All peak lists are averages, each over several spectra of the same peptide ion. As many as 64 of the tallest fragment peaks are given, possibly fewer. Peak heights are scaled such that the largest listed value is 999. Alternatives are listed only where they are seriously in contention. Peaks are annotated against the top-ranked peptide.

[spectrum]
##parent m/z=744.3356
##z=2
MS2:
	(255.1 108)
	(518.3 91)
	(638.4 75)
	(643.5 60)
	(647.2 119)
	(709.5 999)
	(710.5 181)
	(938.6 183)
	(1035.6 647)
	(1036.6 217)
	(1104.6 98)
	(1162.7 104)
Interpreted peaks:
y6	709.5
y8	938.6
y9	1035.6
y9^2	518.3
y2-NH3	255.1
y10-H3PO4	1104.6
y12-H3PO4^2	638.4
b6-H2O	647.2
y6 iso1	710.5
y9 iso1	1036.6
Top hit: NNGS(+79.97)PDNPQLVPR
ID confidence: 0.90
Mods: phosphorylation on S4
Elemental formula: C58H95N20O24P
Calculated mass: 1486.6566 Da
Explained intensity: 94%
Order not shown by the fragments: N1-S4, D6-N7, P8-R13

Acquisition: The origin of the sample is Zea mays. These are HCD spectra. Fragment tolerance: 0.5 m/z.